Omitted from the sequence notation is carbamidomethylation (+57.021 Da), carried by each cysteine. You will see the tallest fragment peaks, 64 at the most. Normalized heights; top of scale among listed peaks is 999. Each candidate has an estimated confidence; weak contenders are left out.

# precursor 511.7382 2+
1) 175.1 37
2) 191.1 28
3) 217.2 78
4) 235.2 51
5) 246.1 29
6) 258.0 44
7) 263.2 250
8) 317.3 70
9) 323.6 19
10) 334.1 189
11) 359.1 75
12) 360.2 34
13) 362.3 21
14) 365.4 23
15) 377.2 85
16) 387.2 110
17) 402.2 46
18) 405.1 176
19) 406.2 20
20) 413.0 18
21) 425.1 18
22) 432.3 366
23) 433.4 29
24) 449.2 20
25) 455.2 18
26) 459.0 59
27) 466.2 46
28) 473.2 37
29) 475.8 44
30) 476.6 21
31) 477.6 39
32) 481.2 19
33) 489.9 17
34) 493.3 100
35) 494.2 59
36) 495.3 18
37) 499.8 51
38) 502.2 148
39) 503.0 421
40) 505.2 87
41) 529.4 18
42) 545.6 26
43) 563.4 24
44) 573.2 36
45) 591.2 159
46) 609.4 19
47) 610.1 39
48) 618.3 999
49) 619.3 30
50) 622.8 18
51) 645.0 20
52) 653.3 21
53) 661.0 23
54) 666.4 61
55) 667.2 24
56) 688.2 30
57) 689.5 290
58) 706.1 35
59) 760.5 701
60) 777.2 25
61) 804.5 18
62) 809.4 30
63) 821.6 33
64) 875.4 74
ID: FDAAWDAAR (confident, 99%)
Mods: none | Formula: C46H63N13O14 | Monoisotopic mass: 1021.4617 Da | Explained intensity: 72% | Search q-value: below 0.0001 | Neutral mass: 1021.462 Da
Assignments:
y1 175.1
a2 235.2
y2 246.1
b2 263.2
y3 317.3
b3 334.1
a4 377.2
b4-H2O 387.2
b4 405.1
b4 M+1 406.2
y4 432.3
y4 M+1 433.4
p-H2O++ 503.0
b5-H2O 573.2
b5 591.2
y5 618.3
y5 M+1 619.3
y6 689.5
y7 760.5
b7 777.2
y8 875.4

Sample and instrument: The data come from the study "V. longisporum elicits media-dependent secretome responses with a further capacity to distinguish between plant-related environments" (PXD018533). The sample comes from Verticillium longisporum. Recorded for this sample: strain: Vl43; material: culture supernatant (exoproteome); medium: simulated xylem medium; time: 4 days in test medium after 4 days pre-culture. The protease used was trypsin. Fragment spectra were generated by CID and measured on LTQ Orbitrap Velos. The fragment scans are low resolution (about ±0.5 m/z).